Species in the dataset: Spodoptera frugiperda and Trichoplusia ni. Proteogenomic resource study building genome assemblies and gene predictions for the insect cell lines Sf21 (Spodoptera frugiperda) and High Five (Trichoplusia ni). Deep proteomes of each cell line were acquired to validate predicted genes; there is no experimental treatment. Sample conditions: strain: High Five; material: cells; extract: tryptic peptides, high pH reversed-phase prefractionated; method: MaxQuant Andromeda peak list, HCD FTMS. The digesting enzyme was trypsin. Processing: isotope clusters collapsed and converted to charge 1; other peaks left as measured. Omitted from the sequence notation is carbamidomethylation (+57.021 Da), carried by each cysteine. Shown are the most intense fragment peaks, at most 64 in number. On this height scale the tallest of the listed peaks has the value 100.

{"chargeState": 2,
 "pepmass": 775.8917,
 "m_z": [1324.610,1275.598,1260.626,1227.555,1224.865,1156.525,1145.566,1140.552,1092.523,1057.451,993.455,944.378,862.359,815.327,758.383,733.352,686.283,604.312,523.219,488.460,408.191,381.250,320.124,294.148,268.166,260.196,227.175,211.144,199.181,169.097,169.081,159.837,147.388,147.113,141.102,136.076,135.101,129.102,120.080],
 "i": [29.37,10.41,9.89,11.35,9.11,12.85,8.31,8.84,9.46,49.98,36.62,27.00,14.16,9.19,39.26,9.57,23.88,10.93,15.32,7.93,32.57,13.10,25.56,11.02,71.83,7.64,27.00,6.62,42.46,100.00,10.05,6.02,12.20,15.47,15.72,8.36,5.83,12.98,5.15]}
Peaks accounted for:
129.102 y1-H2O
136.076 immonium Y
141.102 PA-CO internal
147.113 y1
169.097 PA internal
199.181 a2
211.144 LP internal
227.175 b2
268.166 PAV internal
294.148 y2
381.250 LPAV internal
408.191 y3
523.219 y4
686.283 y5
815.327 y6
993.455 y8-CH4SO
1057.451 y8
1092.523 y9-CH4SO
1156.525 y9
1227.555 y10
1324.610 y11
Top hit: LLPAVIEEYN[Deamidated]NM[Oxidation]K
Est. probability: 95%
Alternatives: LLPAVIEEYNN[Deamidated]M[Oxidation]K (5%)
These differ only in where the modification sits.
Modified residues: deamidation on N10 and oxidation on M12
Molecular formula: C69H111N15O23S
Backbone bonds with an ion: 10 of 12
Protein match: Elongator complex protein 1 (LOC113503364, A0A7E5WLQ1)